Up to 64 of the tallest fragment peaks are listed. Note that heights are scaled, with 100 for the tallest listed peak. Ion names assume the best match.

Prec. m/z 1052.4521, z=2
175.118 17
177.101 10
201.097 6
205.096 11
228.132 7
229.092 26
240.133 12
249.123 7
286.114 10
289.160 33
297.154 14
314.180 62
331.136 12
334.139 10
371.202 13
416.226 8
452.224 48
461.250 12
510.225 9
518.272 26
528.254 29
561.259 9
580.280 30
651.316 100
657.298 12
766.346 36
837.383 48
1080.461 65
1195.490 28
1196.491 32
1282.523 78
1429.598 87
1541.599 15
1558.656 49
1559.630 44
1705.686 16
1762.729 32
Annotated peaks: 175.118 [y1]; 289.160 [y2]; 452.224 [y3]; 580.280 [y4]; 651.316 [y5]; 766.346 [y6]; 837.383 [y7]; 1080.461 [y9]; 1195.490 [y10]; 1282.523 [y11]; 1429.598 [y12]; 1705.686 [y14]; 1762.729 [y15]; 229.092 [b4]; 1541.599 [y13-NH3]; 528.254 [b7-H2O]; 657.298 [b8-H2O]; 201.097 [a4]; 177.101 [GF-CO internal]; 205.096 [GF internal]; 228.132 [GGL internal]; 334.139 [GFE internal]; 1196.491 [y10 isotope]
First choice: GGGGLGFEFSDNEADAQYNR
Conf.: 99%
Other contenders: none in contention
Modifications: none
Formula: C89H126N26O34
Bond coverage: 14 of 19
Stretches of unproven order: F7-E8, N12-E13

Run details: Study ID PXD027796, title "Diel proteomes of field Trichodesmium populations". Digest: trypsin. Instrument for these spectra: Q Exactive HF.